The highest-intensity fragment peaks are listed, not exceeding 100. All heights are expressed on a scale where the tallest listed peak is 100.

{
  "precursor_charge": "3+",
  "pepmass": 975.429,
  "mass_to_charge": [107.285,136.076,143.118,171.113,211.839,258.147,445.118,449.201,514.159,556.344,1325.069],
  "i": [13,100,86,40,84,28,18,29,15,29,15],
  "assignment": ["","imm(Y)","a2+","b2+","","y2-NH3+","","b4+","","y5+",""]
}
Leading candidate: AVYDMAEEDDEQEDDRDQTLPALQK [uncertain, 60%]; else none of these [uncertain, 40%]
Neutral mass: 2923.265 Da

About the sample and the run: Source organism: Bacillus subtilis subsp. subtilis str. 168. Sample details: strain: 168. The digest was prepared with trypsin. The data come from Q Exactive.